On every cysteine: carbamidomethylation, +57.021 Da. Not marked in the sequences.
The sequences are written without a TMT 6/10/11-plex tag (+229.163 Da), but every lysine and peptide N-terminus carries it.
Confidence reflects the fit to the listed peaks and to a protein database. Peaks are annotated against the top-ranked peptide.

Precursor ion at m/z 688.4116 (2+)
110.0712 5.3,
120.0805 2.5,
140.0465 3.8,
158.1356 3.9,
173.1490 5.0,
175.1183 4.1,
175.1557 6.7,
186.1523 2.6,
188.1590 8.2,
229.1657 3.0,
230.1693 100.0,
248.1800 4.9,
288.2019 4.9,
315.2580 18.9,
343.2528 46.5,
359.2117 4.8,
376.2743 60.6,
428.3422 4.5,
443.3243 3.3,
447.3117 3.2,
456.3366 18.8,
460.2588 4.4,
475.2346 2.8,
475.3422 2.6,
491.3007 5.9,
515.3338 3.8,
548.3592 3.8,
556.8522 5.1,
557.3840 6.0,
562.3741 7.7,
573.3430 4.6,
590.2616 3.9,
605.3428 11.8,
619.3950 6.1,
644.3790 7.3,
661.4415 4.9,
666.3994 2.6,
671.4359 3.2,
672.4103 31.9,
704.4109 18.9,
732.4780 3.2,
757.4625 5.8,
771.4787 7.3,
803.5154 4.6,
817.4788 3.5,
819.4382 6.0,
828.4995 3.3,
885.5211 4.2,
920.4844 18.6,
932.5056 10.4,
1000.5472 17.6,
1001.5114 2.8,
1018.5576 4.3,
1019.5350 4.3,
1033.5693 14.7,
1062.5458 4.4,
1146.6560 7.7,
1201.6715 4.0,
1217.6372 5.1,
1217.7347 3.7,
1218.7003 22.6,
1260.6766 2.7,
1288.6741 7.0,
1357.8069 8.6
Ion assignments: 230.1693 [tag ion]; 315.2580 [a1]; 343.2528 [b1]; 376.2743 [y1]; 428.3422 [a2]; 456.3366 [b2]; 491.3007 [y2]; 557.3840 [b3]; 605.3428 [y3]; 672.4103 [b4]; 704.4109 [y4]; 771.4787 [b5]; 819.4382 [y5]; 885.5211 [b6]; 920.4844 [y6]; 1000.5472 [b7]; 1033.5693 [y7]
What it could be:
1. LITDVNN(deam)K [99%]
Error: -2.7 ppm; Explained intensity: 62%; Backbone bonds with an ion: 7 of 7; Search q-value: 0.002; From protein: PA14 domain-containing protein (NEMVEDRAFT_v1g218352, A7SW08); Location: 684-691; Residues the ladder does not order: none

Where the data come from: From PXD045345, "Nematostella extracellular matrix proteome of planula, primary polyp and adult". Organism: Nematostella vectensis. Recorded for this sample: material: decellularized mesoglea (extracellular matrix). The proteins were cleaved with trypsin. The mass spectrometer used for acquisition was Q Exactive.